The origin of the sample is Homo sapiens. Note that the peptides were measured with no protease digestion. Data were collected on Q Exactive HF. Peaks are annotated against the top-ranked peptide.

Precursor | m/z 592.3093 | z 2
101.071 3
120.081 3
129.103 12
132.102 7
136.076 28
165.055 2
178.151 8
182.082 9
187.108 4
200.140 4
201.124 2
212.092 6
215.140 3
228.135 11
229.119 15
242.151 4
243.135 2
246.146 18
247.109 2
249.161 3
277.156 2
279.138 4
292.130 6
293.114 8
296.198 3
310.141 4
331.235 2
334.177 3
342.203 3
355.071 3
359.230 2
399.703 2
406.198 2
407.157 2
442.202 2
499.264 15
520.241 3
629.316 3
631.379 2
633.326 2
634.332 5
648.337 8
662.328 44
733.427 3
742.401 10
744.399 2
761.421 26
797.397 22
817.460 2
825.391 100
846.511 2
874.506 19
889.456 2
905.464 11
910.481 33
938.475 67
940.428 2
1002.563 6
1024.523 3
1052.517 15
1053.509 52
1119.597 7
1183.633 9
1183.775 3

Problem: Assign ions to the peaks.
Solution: 132.102 is y1 +L, 246.146 is y2 +N, 359.230 is y3 +L, 499.264 is b4, 662.328 is b5 +Y, 825.391 is b6 +Y, 938.475 is b7 +L, 1052.517 is b8 +N, 228.135 is y2-H2O, 229.119 is y2-NH3, 342.203 is y3-NH3, 1053.509 is y8-NH3, 634.332 is a5, 797.397 is a6, 910.481 is a7, 1024.523 is a8, 249.161 is internal YL-CO, 277.156 is internal YL, 136.076 is imm Y

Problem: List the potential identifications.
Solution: IRNDYYLNL
Confidence in the match: 85%
Runners-up: LRNDYYLNI 10%

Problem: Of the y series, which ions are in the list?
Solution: y1, y2 and y3.

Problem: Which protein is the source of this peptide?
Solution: Cell division cycle protein 20 homolog (CDC20, Q12834), residues 181 to 189 (not unique: other genes encoding it, 1).

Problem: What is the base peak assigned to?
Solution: The ion b6 accounts for m/z 825.391: the first 6 residues (IRNDYY), charge 1+.

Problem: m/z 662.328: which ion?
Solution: The ion observed at m/z 662.328 is b5. It represents the first 5 residues (IRNDY), charge 1+.